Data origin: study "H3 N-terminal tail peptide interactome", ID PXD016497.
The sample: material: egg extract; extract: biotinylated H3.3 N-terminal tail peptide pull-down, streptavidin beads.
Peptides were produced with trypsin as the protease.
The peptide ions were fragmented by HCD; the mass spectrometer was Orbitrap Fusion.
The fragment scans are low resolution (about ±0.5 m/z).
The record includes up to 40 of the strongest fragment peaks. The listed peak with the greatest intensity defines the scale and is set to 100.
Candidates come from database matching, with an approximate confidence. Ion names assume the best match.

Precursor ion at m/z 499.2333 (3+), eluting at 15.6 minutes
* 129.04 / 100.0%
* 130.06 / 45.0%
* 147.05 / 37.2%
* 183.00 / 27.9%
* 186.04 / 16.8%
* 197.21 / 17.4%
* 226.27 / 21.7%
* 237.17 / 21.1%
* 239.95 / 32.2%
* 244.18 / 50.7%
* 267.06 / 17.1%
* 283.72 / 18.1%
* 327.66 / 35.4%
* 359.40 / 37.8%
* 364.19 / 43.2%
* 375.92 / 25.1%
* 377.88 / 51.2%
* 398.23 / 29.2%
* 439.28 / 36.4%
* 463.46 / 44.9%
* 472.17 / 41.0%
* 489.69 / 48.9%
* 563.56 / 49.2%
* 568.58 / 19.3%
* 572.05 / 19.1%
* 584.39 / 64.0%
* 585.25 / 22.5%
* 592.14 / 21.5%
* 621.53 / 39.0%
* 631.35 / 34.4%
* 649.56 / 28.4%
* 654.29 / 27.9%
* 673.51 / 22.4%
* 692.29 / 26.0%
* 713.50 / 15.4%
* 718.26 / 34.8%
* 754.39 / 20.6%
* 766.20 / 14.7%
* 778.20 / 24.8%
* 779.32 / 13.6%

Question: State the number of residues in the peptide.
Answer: It contains 13 residues.

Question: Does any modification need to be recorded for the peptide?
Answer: The answer is yes: oxidation on M8.

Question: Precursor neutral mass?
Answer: The calculation (m/z − 1.00728) × 3 returns 1494.678 Da.

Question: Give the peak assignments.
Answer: y1 +K 147.05 | y2 +P 244.18 | y4 +NN 472.17 | y6 +M[Oxidation]V 718.26 | y6^2 359.40 | b2 +EH 267.06 | b4^2 +DP 239.95 | b5 +I 592.14 | b7 +GE 778.20 | b8^2 +M[Oxidation] 463.46 | y1-H2O 129.04 | b7 M+1 779.32

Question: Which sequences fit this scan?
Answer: EHDPIGEM[Oxidation]VNNPK, probability 99%

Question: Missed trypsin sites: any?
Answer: None were missed.

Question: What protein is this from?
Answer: Exportin-2 (cse1l, Q6GMY9), residues 913 to 925; it is shared, with other genes numbering 3.